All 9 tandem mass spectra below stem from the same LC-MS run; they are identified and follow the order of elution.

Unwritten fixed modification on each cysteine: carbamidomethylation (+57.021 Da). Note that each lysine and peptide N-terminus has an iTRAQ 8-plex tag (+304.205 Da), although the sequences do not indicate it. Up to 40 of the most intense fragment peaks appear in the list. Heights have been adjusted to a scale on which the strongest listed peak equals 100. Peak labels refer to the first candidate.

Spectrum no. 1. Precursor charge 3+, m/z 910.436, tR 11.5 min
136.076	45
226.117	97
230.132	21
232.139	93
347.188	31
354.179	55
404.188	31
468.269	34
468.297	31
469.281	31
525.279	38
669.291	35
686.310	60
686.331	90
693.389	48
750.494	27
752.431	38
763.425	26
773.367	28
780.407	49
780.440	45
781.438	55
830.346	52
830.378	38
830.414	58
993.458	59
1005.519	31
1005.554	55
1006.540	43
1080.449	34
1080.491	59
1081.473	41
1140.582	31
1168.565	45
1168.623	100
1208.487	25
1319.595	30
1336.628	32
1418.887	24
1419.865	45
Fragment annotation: y2 +GR = 232.139 | y4 +GD = 404.188 | y7 +PGQ = 686.331 | y8 +S = 773.367 | y9 +G = 830.378 | y10 +Y = 993.458 | y11 +S = 1080.491 | b1 +Y = 468.269 | b4 +GPA = 693.389 | b5 +S = 780.407 | b7 +PQ = 1005.519 | y7-NH3 = 669.291 | a5 = 752.431 | internal GPA = 226.117 | internal PQQ = 354.179 | imm(Y) = 136.076
Putative peptide: YGPASPQYPQQQSYGSPGQGDGR (confidence 0.99)
Modified residues: only the fixed ones
Species: Arachis hypogaea

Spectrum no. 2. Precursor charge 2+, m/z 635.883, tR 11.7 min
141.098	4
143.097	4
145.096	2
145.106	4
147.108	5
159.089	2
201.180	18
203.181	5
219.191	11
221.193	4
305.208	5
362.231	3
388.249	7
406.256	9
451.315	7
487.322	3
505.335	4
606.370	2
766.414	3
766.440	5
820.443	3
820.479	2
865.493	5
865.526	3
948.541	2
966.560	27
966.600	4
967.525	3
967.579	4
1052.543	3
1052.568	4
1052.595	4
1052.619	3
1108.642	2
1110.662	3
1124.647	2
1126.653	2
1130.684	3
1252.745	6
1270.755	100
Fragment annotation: y1 +K = 451.315 | y5 = 766.440 | y6 +V = 865.493 | b1 +T = 406.256 | b2 +V = 505.335 | b6 = 820.443 | b2-H2O = 487.322 | p = 1270.755
Putative peptide: TVNGGSK (confidence 0.85)
Modified residues: only the fixed ones

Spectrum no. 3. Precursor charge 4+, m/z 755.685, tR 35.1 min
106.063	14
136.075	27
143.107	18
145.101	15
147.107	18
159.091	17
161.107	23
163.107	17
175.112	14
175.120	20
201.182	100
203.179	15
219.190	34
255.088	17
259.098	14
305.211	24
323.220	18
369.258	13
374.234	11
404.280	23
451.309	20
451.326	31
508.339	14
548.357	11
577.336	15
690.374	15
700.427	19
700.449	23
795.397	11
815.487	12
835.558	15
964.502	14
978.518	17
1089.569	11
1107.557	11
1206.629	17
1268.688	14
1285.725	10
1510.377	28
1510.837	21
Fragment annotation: y1 +R = 175.120 | y6 = 700.427 | y8 +YD = 978.518 | y9 +E = 1107.557 | y10 +V = 1206.629 | b1²⁺ +K = 369.258 | b5²⁺ = 577.336 | b6 +D = 1268.688 | y9-H2O = 1089.569 | imm(Y) = 136.075 | whole tag = 305.211
Putative peptide: KVSDDDKLVEYDALLLDR (confidence 0.90)
Modified residues: only the fixed ones

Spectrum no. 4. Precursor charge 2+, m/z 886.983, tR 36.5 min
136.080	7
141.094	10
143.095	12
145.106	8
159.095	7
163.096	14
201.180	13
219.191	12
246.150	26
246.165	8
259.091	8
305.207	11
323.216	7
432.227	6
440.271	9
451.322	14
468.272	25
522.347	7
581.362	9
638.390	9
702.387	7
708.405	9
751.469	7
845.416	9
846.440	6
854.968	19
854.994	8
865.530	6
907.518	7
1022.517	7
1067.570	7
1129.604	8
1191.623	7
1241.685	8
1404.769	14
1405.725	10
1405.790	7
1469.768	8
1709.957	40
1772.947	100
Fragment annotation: y4 = 432.227 | b1 +Y = 468.272 | b2 +L = 581.362 | b3 +G = 638.390 | b4 +L = 751.469 | y9-CH4SO = 845.416 | y13-CH4SO = 1241.685
Putative peptide: YLGLLATGM[Oxidation]TADAR (confidence 0.90)
Modified residues: oxidation on M9
Species: Arachis hypogaea

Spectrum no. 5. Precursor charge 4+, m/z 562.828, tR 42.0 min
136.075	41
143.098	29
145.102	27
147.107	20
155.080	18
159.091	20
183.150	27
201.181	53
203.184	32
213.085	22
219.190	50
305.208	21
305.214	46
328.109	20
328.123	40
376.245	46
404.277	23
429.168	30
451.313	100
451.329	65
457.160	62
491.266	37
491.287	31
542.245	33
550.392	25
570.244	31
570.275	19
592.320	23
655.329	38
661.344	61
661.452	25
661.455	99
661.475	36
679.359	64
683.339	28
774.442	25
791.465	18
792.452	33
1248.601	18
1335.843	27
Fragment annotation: y1 +K = 451.313 | y3 +PL = 661.455 | b1 +A = 376.245 | b3 +DT = 592.320 | b4 +S = 679.359 | b5 +I = 792.452 | b9 = 1248.601 | b4-H2O = 661.344 | b5-H2O = 774.442 | internal PDDEL = 570.244 | whole tag = 305.214
Putative peptide: ADTSIPDDELLIPLK (confidence 0.99)
Modified residues: only the fixed ones

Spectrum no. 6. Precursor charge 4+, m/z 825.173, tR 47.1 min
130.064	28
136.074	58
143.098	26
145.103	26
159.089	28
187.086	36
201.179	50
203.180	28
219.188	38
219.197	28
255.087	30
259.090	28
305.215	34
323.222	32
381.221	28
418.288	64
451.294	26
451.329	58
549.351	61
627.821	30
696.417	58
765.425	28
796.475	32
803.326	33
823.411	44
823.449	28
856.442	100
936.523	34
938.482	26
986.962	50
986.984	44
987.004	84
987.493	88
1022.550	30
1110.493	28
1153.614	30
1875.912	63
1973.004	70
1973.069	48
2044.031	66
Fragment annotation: y1 +K = 451.329 | y13 = 1875.912 | y13²⁺ = 938.482 | y14 +P = 1973.004 | y14²⁺ = 986.984 | y15 +A = 2044.031 | b2 +LM = 549.351 | b3 +F = 696.417 | b4 +C = 856.442 | b7 +PSI = 1153.614 | imm(Y) = 136.074 | whole tag = 305.215 | y14²⁺ M+1 = 987.493
Putative peptide: LMFCPSITAPPGLCYDIGRYDDK (confidence 0.90)
Modified residues: only the fixed ones
Species: Arachis hypogaea

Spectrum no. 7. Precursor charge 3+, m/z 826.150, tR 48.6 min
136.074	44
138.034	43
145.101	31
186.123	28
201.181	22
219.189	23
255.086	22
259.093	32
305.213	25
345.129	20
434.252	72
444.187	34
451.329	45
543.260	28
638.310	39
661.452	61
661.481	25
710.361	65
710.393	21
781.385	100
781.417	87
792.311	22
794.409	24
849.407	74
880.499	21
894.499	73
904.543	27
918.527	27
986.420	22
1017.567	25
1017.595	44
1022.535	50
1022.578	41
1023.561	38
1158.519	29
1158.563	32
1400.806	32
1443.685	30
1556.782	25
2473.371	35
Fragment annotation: y3 +PIK = 661.452 | y5 +GW = 904.543 | b6 = 918.527 | b7 +V = 1017.595 | b11 = 1400.806 | whole tag = 305.213
Putative peptide: IVSNAEVIGNVATGWPIK (confidence 0.90)
Modified residues: only the fixed ones

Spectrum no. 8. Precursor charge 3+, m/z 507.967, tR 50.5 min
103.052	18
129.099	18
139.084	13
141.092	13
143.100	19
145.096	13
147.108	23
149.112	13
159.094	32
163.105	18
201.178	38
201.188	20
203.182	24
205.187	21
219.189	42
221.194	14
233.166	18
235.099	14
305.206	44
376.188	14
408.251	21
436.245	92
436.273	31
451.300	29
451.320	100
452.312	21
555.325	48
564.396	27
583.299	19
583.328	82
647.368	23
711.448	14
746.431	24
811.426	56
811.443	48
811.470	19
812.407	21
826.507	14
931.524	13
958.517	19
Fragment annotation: y1 +K = 451.320 | y2 +L = 564.396 | y4 +DF = 826.507 | b1 +M = 436.245 | b2 +F = 583.328 | b4 +ID = 811.426 | b5 +F = 958.517 | a1 = 408.251 | a2 = 555.325 | internal FID = 376.188
Putative peptide: MFIDFLK (confidence 0.99)
Modified residues: only the fixed ones
Species: Arachis hypogaea

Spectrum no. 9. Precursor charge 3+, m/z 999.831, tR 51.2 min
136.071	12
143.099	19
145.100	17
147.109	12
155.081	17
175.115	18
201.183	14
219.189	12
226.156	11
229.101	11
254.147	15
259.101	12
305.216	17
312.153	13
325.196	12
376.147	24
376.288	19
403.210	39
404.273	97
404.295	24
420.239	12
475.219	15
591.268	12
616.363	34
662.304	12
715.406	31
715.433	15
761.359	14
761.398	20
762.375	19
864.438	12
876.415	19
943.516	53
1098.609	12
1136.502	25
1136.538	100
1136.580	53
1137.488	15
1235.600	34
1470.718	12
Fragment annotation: y3 +PMR = 403.210 | y5 +GM = 591.268 | y6 +A = 662.304 | y8 +DV = 876.415 | y10 +PY = 1136.538 | y11 +V = 1235.600 | b1 +V = 404.273 | b3 +PD = 616.363 | b4 +V = 715.433 | b6 +PM = 943.516 | a1 = 376.288 | internal PG = 155.081 | internal PM = 229.101 | internal PGV = 254.147 | internal PDV = 312.153 | internal PYD = 376.147 | internal VPYD = 475.219
Putative peptide: VPDVPMPGVAGGM[Oxidation]FSVPYDVAGMPMR (confidence 0.85)
Modified residues: oxidation on M13
Species: Arachis hypogaea

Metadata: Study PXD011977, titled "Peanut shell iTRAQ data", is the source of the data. Sample from Arachis hypogaea. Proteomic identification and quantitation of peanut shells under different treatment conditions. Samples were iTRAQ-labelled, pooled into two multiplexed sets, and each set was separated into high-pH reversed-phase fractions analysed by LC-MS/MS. The sample: run type: fraction series; material: shell; extract: high-pH reversed-phase peptide fraction; itraq channels: mixed treatment conditions. Digested with trypsin. MS/MS acquired on TripleTOF 5600.